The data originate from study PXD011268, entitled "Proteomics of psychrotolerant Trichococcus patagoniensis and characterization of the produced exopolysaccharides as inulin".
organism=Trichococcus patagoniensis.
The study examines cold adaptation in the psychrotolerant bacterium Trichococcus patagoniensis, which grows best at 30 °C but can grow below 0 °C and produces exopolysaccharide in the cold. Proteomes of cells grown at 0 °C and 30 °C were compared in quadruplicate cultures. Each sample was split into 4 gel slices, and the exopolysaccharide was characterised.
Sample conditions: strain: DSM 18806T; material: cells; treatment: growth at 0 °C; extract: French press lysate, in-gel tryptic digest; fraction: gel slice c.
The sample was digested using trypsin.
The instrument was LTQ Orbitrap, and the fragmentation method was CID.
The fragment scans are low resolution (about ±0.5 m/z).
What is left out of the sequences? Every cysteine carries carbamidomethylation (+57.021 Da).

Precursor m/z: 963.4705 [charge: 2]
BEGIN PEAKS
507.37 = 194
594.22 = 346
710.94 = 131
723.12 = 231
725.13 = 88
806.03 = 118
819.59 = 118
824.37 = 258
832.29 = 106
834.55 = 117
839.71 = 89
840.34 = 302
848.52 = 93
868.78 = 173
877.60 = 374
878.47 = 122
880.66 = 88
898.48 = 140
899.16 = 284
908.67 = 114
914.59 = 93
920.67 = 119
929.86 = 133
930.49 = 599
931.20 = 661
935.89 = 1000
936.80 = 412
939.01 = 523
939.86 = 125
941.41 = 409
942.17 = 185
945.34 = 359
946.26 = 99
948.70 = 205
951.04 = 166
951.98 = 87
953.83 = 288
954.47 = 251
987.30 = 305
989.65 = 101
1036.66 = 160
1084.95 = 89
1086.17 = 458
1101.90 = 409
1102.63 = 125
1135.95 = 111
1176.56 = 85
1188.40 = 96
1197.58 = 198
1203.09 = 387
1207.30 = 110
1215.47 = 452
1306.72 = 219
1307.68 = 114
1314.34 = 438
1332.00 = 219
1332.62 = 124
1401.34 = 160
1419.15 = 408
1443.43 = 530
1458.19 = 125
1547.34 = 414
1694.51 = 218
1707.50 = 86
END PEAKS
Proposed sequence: GNPTIEVEVYTESGAFGR [very high]
Chemical formula: C84H128N22O30
Theoretical neutral mass: 1924.9167 Da
Error: +5.1 ppm
Backbone bonds with an ion: 11 of 17
Protein match: Enolase (eno, A0A2T5IN80)
Protein positions: 17-34
Species: Trichococcus patagoniensis
Order not fixed by the main ion series: G1-N2, P3-I5, S13-A15, G17-R18
Annotation: 1443.43 = y_13 | 1086.17 = y_10 | 1215.47 = y_11 | 1314.34 = y_12 | 1547.34 = b_15 | 877.60 = y_16^2 | 594.22 = y_6 | 987.30 = y_9 | 840.34 = b_8 | 824.37 = y_8 | 954.47 = precursor-H2O^2 | 723.12 = y_7 | 1694.51 = b_16 | 1401.34 = b_13-H2O | 710.94 = b_7 | 1332.62 = b_12